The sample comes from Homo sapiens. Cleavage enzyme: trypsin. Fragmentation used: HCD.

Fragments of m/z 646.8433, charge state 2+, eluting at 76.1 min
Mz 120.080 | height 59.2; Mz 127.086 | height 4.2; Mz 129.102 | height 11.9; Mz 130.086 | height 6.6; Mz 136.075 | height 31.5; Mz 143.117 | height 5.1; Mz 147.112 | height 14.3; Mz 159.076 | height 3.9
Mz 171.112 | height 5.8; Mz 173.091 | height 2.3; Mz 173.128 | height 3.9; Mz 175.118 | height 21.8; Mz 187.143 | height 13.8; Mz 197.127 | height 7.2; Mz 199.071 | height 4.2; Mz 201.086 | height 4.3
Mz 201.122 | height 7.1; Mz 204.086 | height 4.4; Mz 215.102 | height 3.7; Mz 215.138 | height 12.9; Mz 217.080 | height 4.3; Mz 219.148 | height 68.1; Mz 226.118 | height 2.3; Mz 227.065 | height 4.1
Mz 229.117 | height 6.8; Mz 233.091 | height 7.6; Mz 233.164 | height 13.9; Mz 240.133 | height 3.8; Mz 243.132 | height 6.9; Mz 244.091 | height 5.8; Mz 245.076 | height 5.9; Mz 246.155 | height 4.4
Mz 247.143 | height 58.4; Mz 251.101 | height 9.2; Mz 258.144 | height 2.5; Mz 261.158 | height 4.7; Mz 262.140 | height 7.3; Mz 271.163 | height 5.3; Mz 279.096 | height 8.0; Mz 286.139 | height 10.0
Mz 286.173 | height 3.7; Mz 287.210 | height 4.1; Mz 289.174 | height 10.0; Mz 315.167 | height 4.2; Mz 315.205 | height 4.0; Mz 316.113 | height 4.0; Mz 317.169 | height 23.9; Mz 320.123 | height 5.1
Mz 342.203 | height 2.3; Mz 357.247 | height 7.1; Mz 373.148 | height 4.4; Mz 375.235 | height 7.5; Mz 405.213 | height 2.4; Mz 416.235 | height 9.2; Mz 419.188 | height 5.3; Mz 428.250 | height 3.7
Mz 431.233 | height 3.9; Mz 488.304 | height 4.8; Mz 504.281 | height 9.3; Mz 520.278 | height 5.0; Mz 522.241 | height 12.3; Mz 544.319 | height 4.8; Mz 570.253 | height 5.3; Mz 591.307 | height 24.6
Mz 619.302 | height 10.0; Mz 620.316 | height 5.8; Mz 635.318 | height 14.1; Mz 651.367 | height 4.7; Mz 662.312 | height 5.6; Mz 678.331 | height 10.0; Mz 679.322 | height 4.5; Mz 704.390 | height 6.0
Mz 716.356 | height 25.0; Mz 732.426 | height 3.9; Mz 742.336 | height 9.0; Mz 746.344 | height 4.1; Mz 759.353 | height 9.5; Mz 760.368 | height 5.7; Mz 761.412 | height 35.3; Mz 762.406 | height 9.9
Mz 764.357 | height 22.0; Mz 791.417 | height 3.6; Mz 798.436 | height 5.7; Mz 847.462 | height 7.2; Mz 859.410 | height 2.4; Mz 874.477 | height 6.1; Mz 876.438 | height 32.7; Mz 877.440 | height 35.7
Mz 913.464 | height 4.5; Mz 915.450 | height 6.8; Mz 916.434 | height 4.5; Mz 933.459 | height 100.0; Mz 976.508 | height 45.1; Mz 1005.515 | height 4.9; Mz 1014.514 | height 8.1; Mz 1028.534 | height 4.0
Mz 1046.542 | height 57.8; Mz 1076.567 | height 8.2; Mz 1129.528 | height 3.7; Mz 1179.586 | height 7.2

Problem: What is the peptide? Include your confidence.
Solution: {"VFLGN(+0.98)GISELSR": "99%"}

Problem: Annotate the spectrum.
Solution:
  933.459 y9+
  219.148 a2+
  120.080 F immonium
  247.143 b2+
  1046.542 y10+
  877.440 y8+ M+1
  761.412 y7+
  876.438 y8+
  591.307 y5+
  175.118 y1+
  233.164 int FL-CO
  215.138 int EL-CO
  286.139 int LGN(+0.98)
  1014.514 b10-NH3+
  375.235 y3+
  201.122 int IS
  243.132 int EL
  915.450 y9-H2O+
  704.390 y6+
  171.112 int LG
  143.117 int LG-CO
  261.158 int FL
  916.434 y9-NH3+
  217.080 int SE
  199.071 int SE-H2O
  1028.534 y10-H2O+
  173.128 int IS-CO
  240.133 int GIS-H2O
  258.144 int GIS
  859.410 y8-NH3+

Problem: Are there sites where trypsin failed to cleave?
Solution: No, none.

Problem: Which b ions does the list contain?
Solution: b2.